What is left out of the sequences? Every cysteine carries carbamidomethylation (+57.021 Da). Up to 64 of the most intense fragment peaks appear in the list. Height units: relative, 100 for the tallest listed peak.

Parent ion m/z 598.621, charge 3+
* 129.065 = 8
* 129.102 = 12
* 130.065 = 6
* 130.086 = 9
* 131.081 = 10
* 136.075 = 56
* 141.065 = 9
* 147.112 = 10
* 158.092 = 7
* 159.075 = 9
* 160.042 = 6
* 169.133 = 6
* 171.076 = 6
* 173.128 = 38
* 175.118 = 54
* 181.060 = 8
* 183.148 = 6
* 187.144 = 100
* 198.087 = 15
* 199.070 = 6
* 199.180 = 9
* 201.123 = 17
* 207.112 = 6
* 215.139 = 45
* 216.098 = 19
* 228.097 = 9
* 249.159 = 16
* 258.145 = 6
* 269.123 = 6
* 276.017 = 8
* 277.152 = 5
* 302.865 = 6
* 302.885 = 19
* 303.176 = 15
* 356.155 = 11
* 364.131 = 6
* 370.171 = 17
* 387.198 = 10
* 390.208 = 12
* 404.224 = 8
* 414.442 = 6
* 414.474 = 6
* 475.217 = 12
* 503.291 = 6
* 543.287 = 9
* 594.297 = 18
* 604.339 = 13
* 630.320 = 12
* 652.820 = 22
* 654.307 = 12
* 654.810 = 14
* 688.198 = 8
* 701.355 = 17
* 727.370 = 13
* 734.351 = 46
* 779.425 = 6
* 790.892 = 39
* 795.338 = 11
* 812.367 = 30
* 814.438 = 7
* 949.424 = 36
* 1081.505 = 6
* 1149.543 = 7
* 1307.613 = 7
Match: ASQSIGTSIHW(diox)YQQR
Reliability: 0.90
Monoisotopic mass: 1792.8493 Da
Backbone bonds with an ion: 8 of 14
Protein: Immunoglobulin kappa variable 5-48 (Igkv5-48, P01642)
Location: 45-59
Neutral mass: 1792.841 Da
Residues whose order the peaks leave open: A1-S2, Q3-I5, G6-T7, S8-I9, Y12-Q13
Identified fragments: 136.075 [immonium Y] | 175.118 [y1] | 949.424 [y6] | 812.367 [y5] | 594.297 [y4] | 303.176 [y2] | 654.810 [y10^2 isotope] | 654.307 [y10^2] | 475.217 [y6^2] | 795.338 [y5-NH3] | 356.155 [b4-H2O] | 131.081 [a2] | 159.075 [b2] | 141.065 [b2-H2O] | 1149.543 [y8] | 1307.613 [y10] | 158.092 [y1-NH3] | 269.123 [b3-H2O] | 258.145 [SIG internal]

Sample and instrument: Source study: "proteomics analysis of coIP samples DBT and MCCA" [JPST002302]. Organism of origin: Mus musculus. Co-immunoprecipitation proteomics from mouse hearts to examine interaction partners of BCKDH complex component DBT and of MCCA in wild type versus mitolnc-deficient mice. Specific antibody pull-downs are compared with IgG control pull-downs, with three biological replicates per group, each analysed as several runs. Experimental condition: genotype: wild type; treatment: IgG control pull-down. Enzyme: trypsin. Spectra were recorded on Q Exactive using HCD fragmentation.